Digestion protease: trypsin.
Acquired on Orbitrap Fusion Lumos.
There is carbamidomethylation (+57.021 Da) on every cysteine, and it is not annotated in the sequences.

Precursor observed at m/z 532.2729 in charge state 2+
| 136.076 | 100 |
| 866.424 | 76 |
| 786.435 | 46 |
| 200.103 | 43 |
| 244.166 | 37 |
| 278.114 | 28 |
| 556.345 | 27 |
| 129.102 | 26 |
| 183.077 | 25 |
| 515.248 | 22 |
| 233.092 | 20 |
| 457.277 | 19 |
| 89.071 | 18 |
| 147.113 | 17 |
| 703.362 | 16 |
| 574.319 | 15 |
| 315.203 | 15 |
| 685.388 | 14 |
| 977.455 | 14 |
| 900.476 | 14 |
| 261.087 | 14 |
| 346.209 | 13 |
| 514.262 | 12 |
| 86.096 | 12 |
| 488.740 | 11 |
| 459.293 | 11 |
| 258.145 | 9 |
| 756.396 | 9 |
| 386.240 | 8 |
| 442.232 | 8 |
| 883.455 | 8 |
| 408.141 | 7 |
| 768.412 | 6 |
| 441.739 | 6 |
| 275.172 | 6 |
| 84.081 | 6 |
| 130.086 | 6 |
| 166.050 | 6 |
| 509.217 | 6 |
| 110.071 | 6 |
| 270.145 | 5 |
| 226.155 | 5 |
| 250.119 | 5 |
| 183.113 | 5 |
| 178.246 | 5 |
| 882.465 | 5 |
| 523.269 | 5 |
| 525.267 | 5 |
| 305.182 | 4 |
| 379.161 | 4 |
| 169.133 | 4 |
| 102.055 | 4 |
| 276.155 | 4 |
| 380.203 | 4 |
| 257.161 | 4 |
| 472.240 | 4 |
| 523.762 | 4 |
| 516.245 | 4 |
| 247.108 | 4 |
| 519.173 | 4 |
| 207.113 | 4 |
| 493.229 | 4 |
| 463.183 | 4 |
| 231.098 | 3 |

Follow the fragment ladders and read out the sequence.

The precursor has m/z 532.2729 and charge 2+, which gives a neutral mass of 1062.531 Da.

With water plus a proton (19.018) as the starting point, the y ladder from the C-terminus reads:
y1 147.113: +128.095 = K
y2 244.166: +97.053 = P
y3 315.203: +71.037 = A
y4 386.240: +71.037 = A
y5 457.277: +71.037 = A
y6 556.345: +99.068 = V
y7 685.388: +129.043 = E
y8 786.435: +101.047 = T
y9 900.476: +114.041 = N
Final y -> MH+: 163.06 = Y

The b series is read from the N-terminus and starts from a proton (1.007):
b2 278.114: +277.107 = a gap (could be N + Y, in either order)
b3 379.161: +101.047 = T

Peptide matched to the spectrum: YNTEVAAAPK, computed mass 1062.535 Da.

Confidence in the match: very strong
Ions assigned: 84.081 -> imm. K-NH3, 102.055 -> imm. E, 129.102 -> y1-H2O, 130.086 -> y1-NH3, 136.076 -> imm. Y, 147.113 -> y1, 226.155 -> y2-H2O, 231.098 -> TE internal, 244.166 -> y2, 250.119 -> a2, 261.087 -> b2-NH3, 278.114 -> b2, 315.203 -> y3, 379.161 -> b3, 386.240 -> y4, 441.739 -> y9-H2O++, 442.232 -> y9-NH3++, 457.277 -> y5, 523.269 -> parent-H2O++, 523.762 -> parent-NH3++, 556.345 -> y6, 685.388 -> y7, 786.435 -> y8, 882.465 -> y9-H2O, 883.455 -> y9-NH3, 900.476 -> y9
Probable co-eluting peptide: AQYEDIAQK/2 at m/z 533.26, with 200.103 -> b2, 275.172 -> y2, 346.209 -> y3, 459.293 -> y4, 574.319 -> y5, 703.362 -> y6, 866.424 -> y7